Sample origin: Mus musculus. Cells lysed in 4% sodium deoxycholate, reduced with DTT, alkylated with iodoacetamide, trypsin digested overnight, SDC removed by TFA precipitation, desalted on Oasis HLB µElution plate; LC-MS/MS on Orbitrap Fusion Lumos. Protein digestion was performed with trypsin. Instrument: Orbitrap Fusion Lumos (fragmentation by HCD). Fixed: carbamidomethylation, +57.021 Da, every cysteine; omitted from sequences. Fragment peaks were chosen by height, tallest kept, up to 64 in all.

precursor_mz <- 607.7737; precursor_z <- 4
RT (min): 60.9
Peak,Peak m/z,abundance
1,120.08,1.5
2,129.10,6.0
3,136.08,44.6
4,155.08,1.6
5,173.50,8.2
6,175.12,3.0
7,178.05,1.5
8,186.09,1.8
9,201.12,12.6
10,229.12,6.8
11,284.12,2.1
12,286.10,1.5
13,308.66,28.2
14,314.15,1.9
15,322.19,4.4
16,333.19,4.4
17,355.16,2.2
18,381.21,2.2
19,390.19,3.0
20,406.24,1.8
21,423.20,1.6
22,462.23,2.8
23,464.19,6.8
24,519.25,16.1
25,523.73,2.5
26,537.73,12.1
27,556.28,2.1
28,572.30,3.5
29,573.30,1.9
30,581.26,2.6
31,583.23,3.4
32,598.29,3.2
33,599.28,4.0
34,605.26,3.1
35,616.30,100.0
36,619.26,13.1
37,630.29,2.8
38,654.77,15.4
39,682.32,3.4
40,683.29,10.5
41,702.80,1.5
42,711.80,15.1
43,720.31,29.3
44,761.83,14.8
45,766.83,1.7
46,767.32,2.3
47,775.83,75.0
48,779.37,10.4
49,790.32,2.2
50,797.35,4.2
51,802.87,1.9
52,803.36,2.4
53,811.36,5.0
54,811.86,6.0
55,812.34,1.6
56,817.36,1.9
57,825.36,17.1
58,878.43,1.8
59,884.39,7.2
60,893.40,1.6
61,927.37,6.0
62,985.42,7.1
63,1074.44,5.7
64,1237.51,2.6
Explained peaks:
175.12,y1
333.19,y3
462.23,y4
519.25,y5
616.30,y6
308.66,y6^2
779.37,y7
390.19,y7^2
878.43,y8
630.29,b5
790.32,b6
927.37,b7
464.19,b7^2
1074.44,b8
537.73,b8^2
1237.51,b9
619.26,b9^2
654.77,b10^2
683.29,b11^2
711.80,b12^2
775.83,b13^2
825.36,b14^2
598.29,y6-H2O
599.28,y6-NH3
766.83,b13-H2O^2
155.08,int. PG
186.09,int. GQ
284.12,int. PGE
314.15,int. AGGQ
355.16,int. PGEA
120.08,imm. F
136.08,imm. Y
767.32,b13-H2O^2 isotope
Putative peptide: TRENECHFYAGGQVYPGEASR 99%
Modified residues: only the fixed ones
Calculated mass: 2427.0662 Da
Mass error: -0.2 ppm
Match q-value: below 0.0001
From protein: Peroxiredoxin-4 (Prdx4, O08807)
Organism: Mus musculus
Order not shown by the fragments: T1-E5, A19-S20
Looks chimeric with: DITSDTSGDFR (2+), giving b2 229.12, y2 322.19, y6 682.32, b7 720.31, y7 797.35, y9 985.42